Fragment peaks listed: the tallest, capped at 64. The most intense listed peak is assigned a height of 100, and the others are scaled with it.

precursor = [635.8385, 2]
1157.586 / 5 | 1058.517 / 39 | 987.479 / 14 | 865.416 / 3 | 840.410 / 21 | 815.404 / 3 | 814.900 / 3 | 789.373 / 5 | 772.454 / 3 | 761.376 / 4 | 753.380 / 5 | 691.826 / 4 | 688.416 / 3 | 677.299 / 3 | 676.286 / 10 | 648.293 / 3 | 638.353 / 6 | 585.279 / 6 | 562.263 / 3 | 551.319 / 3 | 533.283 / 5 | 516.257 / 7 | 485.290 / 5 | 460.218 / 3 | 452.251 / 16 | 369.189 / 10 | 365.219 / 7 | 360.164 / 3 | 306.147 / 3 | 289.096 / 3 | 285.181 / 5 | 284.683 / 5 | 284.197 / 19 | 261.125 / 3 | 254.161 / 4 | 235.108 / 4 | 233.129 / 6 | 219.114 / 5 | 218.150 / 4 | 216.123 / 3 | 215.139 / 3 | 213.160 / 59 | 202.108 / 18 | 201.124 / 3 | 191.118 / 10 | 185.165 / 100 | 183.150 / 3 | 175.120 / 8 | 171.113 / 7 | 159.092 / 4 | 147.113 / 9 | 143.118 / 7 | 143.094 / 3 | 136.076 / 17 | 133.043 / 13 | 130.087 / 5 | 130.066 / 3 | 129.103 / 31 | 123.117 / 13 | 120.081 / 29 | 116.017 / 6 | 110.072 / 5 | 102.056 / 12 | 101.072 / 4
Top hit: IVAFSDSVSFAK, secure, 99%
Modifications: none | Formula: C59H91N13O18 | Mass error: +1.5 ppm | Backbone bonds with an ion: 11 of 11 | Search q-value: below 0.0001 | Source protein: NAD(P)-binding domain-containing protein (Esi_0159_0056, D7FLF1) | Location: 93-104 | Measured neutral mass: 1269.662 Da | Residues the ladder does not order: none
Assigned peaks:
m/z 185.165: a2
m/z 213.160: b2
m/z 1058.517: y10
m/z 129.103: y1-H2O
m/z 120.081: immonium F
m/z 840.410: y8
m/z 284.197: b3
m/z 452.251: y4
m/z 987.479: y9
m/z 191.118: AF-CO internal
m/z 147.113: y1
m/z 171.113: VA internal
m/z 365.219: y3
m/z 143.118: VA-CO internal
m/z 638.353: y6
m/z 753.380: y7
m/z 219.114: AF internal
m/z 130.087: y1-NH3
m/z 1157.586: y11
m/z 218.150: y2
m/z 235.108: FS internal
m/z 551.319: y5
m/z 306.147: AFS internal
m/z 201.124: y2-NH3

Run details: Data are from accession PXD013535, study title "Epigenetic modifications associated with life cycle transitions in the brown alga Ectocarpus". In terms of species, the sample is from Ectocarpus siliculosus. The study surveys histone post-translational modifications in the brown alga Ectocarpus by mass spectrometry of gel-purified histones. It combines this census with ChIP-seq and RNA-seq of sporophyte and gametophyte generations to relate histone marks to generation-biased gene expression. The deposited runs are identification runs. The sample was digested using trypsin. Precursors were fragmented using HCD; instrument: Q Exactive HF-X.